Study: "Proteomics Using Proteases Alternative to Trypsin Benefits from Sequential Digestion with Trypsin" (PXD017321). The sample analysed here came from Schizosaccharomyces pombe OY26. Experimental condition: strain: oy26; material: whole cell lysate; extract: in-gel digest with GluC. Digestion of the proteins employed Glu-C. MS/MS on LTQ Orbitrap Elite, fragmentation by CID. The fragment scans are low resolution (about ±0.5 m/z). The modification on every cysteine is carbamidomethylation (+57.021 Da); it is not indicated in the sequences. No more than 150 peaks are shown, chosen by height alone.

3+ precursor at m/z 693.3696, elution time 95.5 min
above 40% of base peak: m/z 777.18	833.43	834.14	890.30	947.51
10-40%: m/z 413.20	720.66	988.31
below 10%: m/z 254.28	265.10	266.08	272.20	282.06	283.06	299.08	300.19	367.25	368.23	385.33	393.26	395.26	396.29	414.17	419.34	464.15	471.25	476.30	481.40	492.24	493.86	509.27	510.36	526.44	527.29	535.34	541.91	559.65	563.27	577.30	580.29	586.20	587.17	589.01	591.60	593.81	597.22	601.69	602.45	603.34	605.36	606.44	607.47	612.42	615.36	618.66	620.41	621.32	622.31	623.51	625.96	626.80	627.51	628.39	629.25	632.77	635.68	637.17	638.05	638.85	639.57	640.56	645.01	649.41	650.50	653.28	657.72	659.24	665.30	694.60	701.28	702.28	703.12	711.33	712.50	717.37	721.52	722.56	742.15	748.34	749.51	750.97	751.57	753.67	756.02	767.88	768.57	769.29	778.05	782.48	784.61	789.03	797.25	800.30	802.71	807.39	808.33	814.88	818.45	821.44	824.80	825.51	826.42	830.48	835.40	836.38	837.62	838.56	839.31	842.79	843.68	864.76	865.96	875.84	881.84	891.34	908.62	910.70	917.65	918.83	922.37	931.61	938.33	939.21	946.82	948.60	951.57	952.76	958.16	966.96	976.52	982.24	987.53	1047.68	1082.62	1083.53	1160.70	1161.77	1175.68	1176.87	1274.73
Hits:
1) NANILIANTAMDTDKVKVF (very high, 99%)
Modified residues: none; Chemical formula: C91H152N24O29S; Monoisotopic mass: 2077.0878 Da; Mass error: -0.4 ppm; Share of listed intensity explained: 35%; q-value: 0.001; Protein: Probable T-complex protein 1 subunit beta (cct2, Q10147); Position in protein: 230-248; Peptide ends: one end was not made by the enzyme
Identified fragments: 300.19: b3+ | 526.44: b5+ | 527.29: b5+ iso1 | 541.91: y9++ | 620.41: y5+ | 621.32: y5+ iso1 | 639.57: b6+ | 640.56: b6+ iso1 | 720.66: y13++ | 777.18: y14++ | 833.43: y15++ | 843.68: b16++ | 890.30: y16++ | 1082.62: y9+ | 1083.53: y9+ iso1